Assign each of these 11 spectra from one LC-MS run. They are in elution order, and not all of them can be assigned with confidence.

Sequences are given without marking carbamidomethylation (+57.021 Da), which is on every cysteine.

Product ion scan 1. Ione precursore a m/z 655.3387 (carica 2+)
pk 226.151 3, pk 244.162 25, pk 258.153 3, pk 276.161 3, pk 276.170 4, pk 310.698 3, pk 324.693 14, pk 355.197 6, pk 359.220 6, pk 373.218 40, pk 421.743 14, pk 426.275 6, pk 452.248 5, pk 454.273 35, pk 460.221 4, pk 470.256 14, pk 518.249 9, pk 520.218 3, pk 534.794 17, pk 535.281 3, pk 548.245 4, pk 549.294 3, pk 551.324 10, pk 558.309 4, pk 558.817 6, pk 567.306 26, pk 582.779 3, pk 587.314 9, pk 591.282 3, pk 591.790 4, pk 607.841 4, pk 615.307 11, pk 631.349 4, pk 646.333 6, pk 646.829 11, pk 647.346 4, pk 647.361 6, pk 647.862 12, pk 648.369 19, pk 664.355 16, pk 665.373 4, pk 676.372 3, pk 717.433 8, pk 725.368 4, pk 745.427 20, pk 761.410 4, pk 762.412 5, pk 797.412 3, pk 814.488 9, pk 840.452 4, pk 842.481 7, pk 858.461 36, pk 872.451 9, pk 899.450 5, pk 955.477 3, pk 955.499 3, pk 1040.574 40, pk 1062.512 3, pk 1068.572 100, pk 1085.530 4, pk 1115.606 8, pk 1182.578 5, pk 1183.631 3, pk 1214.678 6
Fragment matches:
ion	m/z
y6	797.412
y8 +GT	955.477
y10++ +PE	591.282
b2 +KP	226.151
b3 +E	355.197
b8	899.450
b9 +Y	1062.512
y10-NH3++	582.779
precursor-H2O++	646.333
precursor-NH3++	646.829
First choice: KPEGTICLYTK
Certainty: uncertain

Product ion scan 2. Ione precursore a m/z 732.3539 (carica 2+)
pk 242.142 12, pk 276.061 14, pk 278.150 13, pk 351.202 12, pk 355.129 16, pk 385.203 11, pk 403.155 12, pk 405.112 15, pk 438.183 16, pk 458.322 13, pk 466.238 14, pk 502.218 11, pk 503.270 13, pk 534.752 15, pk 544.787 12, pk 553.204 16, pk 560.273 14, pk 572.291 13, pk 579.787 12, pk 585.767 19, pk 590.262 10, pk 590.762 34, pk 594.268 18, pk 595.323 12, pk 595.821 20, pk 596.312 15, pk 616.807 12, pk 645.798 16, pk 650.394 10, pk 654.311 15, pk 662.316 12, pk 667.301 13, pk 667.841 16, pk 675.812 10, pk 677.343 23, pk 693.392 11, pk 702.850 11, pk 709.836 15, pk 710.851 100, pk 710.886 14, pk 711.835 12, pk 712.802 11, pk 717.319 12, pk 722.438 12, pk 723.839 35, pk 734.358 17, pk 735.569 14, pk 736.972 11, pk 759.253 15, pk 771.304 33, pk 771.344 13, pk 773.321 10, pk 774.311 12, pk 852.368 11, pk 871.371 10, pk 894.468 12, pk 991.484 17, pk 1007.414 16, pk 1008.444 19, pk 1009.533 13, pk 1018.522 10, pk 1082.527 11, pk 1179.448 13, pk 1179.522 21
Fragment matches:
ion	m/z
y2 +MK	278.150
y3 +C	438.183
y4 +D	553.204
y6 +AF	771.304
y10	1179.522
y10++	590.262
y11++ +K(+43.01)	675.812
b6	693.392
y7-H2O	852.368
y11-NH3++	667.301
b8-NH3	894.468
precursor-NH3++	723.839
First choice: IK(+43.01)ATHVAFDCMK
Certainty: favoured
Not ruled out: (+43.01)-IKATHVAFDCMK [outside chance]
Positional isomers that this scan does not fully resolve.

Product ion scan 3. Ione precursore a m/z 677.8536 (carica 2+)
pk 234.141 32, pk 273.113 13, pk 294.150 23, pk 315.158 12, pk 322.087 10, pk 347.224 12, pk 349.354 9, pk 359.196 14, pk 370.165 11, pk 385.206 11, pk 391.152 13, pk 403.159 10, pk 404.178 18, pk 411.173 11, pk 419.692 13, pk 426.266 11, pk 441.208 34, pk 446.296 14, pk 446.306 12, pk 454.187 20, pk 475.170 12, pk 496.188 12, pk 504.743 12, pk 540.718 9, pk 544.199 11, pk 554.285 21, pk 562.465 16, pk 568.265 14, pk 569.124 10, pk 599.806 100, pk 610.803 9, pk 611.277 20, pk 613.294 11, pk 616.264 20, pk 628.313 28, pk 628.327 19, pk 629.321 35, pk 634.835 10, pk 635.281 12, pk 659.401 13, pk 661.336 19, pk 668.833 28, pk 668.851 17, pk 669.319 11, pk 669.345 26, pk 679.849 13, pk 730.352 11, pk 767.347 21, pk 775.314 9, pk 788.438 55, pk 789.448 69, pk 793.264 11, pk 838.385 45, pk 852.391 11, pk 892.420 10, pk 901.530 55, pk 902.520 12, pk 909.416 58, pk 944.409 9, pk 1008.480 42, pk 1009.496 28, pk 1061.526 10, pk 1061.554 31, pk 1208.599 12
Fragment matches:
ion	m/z
y2 +SK	234.141
y3 +L	347.224
y4 +V	446.296
y7 +AAA	659.401
y8 +E	788.438
y9 +L	901.530
y10 +C	1061.554
y11++ +H	599.806
y12++ +G	628.327
b3 +VGH	294.150
b4 +C	454.187
b7 +LEA	767.347
b8 +A	838.385
b8++	419.692
b9 +A	909.416
b10 +V	1008.480
b10++	504.743
b12 +LS	1208.599
precursor-H2O++	668.851
precursor-NH3++	669.345
internal LEAA	385.206
internal CLE	403.159
internal HCL	411.173
First choice: VGHCLEAAAVLSK
Certainty: secure

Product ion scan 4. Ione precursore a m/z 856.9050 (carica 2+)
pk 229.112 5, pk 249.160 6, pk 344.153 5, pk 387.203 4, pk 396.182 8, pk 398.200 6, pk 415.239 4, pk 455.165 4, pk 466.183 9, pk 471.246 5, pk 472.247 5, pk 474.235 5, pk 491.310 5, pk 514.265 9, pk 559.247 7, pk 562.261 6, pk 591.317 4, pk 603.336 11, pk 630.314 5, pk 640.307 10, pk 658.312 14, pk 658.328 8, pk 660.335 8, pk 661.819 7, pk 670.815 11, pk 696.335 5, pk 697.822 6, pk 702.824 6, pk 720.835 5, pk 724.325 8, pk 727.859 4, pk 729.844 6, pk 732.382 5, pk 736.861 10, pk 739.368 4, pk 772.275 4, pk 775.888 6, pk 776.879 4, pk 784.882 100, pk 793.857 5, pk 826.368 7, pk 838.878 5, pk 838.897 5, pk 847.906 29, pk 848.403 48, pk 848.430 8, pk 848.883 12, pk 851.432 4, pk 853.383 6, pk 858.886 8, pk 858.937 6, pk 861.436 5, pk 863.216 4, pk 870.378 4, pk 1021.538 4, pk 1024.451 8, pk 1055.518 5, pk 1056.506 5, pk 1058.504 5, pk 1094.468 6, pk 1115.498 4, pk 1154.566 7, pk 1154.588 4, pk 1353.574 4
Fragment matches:
ion	m/z
y6	603.336
y7 +E	732.382
y8 +E	861.436
y10 +GH	1055.518
y11 +V	1154.588
y15++	784.882
b5	396.182
b6 +Y	559.247
b7 +V	658.312
y14-NH3++	727.859
y15-H2O++	775.888
b7-H2O	640.307
b15-H2O++	724.325
precursor-H2O++	847.906
precursor-NH3++	848.403
internal PPGYV	514.265
First choice: GSPPGYVGHEEGGQLTK
Certainty: favoured

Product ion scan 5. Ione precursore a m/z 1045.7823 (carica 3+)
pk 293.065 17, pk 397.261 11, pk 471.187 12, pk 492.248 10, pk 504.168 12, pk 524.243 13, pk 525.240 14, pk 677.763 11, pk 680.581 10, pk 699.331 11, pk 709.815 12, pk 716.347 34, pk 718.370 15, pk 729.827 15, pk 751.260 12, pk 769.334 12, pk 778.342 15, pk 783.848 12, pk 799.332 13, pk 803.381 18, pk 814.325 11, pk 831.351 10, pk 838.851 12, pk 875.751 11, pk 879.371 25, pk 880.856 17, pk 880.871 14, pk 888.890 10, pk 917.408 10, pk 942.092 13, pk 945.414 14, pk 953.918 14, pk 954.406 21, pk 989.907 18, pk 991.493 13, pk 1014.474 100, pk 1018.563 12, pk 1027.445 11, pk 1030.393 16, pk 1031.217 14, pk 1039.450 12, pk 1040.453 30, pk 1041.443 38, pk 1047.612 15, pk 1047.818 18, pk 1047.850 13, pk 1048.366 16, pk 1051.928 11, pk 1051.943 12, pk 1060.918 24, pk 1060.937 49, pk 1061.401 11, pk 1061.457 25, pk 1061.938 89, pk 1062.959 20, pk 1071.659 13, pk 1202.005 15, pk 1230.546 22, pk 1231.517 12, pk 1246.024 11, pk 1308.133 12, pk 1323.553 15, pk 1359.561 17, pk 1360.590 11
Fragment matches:
ion	m/z
y6	716.347
y7 +S	803.381
y9 +PN	1014.474
y11 +SE	1230.546
y13++ +VE	729.827
b6	751.260
b7 +K	879.371
b14++	838.851
b18++	1060.937
y6-NH3	699.331
y14-NH3++	778.342
b18-H2O++	1051.943
precursor-H2O+++	1039.450
internal PNSPQ	524.243
First choice: CCSLETKPECSPLNVESEPNSPQTQDK via the M+1 peak
Certainty: uncertain

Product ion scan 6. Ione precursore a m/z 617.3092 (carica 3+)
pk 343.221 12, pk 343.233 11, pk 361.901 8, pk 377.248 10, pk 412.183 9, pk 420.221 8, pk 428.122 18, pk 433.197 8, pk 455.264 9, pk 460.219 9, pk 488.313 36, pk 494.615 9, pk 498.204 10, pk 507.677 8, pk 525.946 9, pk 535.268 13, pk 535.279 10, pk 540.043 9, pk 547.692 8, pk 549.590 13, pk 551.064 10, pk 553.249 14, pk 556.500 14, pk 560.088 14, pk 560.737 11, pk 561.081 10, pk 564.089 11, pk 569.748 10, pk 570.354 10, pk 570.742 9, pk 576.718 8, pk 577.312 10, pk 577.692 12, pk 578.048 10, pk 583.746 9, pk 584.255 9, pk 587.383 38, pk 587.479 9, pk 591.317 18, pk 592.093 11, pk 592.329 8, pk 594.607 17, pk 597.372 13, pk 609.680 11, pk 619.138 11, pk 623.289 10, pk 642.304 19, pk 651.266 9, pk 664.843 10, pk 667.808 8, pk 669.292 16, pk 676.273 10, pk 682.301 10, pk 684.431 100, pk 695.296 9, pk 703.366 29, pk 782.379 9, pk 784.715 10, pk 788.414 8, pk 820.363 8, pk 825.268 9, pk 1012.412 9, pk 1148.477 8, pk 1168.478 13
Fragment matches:
ion	m/z
y4	488.313
y5 +V	587.383
y6 +P	684.431
y10++	591.317
y12++ +SH	703.366
y14++ +GL	788.414
y14+++	525.946
b6	669.292
b7 +I	782.379
b10++ +CSH	583.746
y5-NH3	570.354
b10-H2O	1148.477
internal SHIC	498.204
First choice: (-18.01)-EYGLSHICSHPVLVTR
Certainty: uncertain

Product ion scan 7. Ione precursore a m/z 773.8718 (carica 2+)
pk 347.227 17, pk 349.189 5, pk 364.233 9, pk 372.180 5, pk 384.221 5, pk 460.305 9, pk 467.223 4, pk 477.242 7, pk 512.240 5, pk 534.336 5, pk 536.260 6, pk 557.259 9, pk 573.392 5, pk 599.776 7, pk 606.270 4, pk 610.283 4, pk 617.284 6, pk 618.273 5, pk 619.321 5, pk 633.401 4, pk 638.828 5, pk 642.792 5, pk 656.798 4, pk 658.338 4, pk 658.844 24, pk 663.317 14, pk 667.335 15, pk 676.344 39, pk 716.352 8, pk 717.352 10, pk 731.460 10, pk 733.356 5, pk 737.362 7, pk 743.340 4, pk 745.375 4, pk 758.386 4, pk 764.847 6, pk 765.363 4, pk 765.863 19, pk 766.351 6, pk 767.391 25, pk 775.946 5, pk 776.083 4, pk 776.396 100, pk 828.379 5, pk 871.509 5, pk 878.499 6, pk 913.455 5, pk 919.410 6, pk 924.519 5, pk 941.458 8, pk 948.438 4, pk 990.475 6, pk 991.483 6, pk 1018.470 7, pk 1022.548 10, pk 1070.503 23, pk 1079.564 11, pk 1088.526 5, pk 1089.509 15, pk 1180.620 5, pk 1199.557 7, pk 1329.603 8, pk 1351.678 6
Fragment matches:
ion	m/z
y3 +MAK	349.189
y4 +Q	477.242
y9	990.475
y12++ +GIR	658.844
y13++ +N(+0.98)	716.352
b5	557.259
b8 +PSS	828.379
b9 +L	941.458
b10 +E	1070.503
b11++ +Q	599.776
b12 +M	1329.603
b12-NH3++	656.798
precursor-NH3++	765.363
y9 iso1	991.483
First choice: DN(+0.98)GIRPSSLEQMAK
Certainty: secure

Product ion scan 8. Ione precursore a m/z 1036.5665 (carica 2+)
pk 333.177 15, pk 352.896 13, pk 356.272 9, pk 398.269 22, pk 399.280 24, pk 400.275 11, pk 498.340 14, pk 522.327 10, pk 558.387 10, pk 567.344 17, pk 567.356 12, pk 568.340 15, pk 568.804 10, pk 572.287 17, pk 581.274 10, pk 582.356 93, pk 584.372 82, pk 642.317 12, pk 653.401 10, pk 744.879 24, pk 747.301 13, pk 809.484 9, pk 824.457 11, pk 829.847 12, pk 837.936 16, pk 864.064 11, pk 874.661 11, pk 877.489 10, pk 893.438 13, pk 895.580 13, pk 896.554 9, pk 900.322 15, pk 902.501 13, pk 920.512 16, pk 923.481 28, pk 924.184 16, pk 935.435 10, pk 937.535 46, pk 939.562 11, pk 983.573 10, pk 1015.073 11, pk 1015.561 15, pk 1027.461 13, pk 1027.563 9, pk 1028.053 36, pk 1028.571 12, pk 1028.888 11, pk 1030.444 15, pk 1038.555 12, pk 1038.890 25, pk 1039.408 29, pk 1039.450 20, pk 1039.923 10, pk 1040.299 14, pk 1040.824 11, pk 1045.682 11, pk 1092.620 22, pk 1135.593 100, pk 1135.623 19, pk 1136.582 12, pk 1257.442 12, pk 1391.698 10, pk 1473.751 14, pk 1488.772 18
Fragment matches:
ion	m/z
y5	582.356
y6 +A	653.401
y11	1038.555
y12 +P	1135.623
y14 +QQ	1391.698
y15 +P	1488.772
y15++	744.879
y17++ +VS	837.936
y18++ +K(+43.01)	923.481
b3 +LLK(+43.01)	398.269
b5 +VS	584.372
b7 +PQ	809.484
b8 +Q	937.535
b5-NH3	567.344
b8-NH3	920.512
b15-NH3	1473.751
precursor-H2O++	1027.563
precursor-NH3++	1028.053
First choice: LLK(+43.01)VSPQQPGPSGSAPQLPK
Certainty: uncertain

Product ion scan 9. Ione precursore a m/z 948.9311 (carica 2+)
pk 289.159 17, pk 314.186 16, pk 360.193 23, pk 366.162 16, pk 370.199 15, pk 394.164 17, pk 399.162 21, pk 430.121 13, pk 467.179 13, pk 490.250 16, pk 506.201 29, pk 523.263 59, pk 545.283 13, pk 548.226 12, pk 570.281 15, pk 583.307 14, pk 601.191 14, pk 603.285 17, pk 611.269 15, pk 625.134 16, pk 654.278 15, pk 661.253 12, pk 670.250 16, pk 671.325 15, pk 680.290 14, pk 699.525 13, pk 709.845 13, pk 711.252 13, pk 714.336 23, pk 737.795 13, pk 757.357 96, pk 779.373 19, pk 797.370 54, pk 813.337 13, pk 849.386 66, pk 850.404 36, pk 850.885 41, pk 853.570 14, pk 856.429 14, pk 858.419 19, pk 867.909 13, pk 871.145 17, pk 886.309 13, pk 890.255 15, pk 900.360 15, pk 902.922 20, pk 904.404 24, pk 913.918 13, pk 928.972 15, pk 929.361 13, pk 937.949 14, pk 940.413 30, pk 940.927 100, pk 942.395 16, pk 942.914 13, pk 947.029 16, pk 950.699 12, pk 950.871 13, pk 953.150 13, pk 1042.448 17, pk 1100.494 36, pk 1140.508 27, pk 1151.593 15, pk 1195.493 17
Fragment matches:
ion	m/z
y2 +NR	289.159
y3 +A	360.193
y4 +Y	523.263
y6 +SF	757.357
y7 +V	856.429
y9 +DE	1100.494
y16++	849.386
b7	611.269
b9 +SV	797.370
b12 +DEV	1140.508
y17-H2O++	904.404
b8-H2O	680.290
b9-H2O	779.373
precursor-NH3++	940.413
First choice: AQLGN(-17.03)GSSVDEVSFYANR
Certainty: outside chance
Not ruled out: AQ(-17.03)LGNGSSVDEVSFYANR [outside chance]
Positional isomers that this scan does not fully resolve.

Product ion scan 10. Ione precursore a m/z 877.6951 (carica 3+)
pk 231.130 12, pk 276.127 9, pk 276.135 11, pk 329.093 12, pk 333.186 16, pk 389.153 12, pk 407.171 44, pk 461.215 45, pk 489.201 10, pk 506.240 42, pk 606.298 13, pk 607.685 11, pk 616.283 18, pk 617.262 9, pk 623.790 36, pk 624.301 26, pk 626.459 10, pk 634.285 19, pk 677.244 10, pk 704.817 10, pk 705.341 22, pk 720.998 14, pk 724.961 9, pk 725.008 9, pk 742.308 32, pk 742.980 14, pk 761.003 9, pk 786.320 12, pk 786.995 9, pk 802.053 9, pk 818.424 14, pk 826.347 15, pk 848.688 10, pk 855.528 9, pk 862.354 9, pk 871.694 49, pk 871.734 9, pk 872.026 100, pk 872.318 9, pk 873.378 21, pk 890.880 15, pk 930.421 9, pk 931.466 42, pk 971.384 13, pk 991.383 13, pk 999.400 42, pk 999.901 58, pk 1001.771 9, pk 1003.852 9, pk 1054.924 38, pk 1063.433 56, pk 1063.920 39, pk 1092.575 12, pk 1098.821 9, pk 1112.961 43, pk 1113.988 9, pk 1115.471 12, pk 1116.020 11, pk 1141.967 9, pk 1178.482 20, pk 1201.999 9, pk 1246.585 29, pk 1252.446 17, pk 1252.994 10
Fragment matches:
ion	m/z
y3 +GTR	333.186
y8	931.466
y11 +PSM	1246.585
y11++	623.790
y14++ +NMC	826.347
y15++ +E	890.880
y17++ +GC	999.400
y18++ +Q	1063.433
y19++ +V	1112.961
y19+++	742.308
b2 +QF	276.135
b3 +M	407.171
b4 +V	506.240
b5 +Q	634.285
b20++	1178.482
y18-NH3++	1054.924
b5-H2O	616.283
b5-NH3	617.262
a5	606.298
precursor-H2O+++	871.694
precursor-NH3+++	872.026
y17++ iso1	999.901
First choice: QFMVQGCENMCPSMNLFSHGTR
Certainty: probable

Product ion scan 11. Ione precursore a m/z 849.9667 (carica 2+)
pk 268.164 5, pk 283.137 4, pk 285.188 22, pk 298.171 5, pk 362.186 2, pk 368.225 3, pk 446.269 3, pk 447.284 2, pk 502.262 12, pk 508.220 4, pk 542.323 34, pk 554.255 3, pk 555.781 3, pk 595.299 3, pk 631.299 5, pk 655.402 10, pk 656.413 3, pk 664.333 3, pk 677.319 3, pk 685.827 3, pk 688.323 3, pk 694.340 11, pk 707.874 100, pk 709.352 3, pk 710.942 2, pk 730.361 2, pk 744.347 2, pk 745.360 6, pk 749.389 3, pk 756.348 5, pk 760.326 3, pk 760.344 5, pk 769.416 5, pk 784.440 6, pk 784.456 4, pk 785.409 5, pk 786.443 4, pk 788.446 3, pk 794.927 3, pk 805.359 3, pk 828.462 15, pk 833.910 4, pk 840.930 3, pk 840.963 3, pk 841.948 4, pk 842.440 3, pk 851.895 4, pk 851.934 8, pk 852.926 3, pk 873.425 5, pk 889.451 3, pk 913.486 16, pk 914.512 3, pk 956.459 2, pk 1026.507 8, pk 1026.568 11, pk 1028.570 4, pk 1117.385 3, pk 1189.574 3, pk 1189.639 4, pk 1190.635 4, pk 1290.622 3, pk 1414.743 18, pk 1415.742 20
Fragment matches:
ion	m/z
y5	542.323
y6 +L	655.402
y7 +E	784.456
y8 +E	913.486
y9 +L	1026.568
y10 +Y	1189.639
y12 +PQ	1414.743
y12++	707.874
b2 +LK(+43.01)	285.188
b6	786.443
b2-NH3	268.164
b6-NH3	769.416
b8-H2O	1026.507
precursor-H2O++	840.963
internal PGQ	283.137
internal PQYL	502.262
internal PQYLE	631.299
internal PQYLEE	760.344
y10 iso1	1190.635
y12 iso1	1415.742
First choice: LK(+43.01)PQYLEELPGQLK
Certainty: probable

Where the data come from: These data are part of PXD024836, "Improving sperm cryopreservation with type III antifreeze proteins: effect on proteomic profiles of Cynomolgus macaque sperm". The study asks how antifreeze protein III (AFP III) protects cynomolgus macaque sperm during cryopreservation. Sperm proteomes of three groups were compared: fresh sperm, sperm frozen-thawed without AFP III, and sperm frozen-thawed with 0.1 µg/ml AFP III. Recorded for this sample: organism: Macaca fascicularis; material: sperm. Digestion protease: trypsin. Note that the instrument was timsTOF Pro.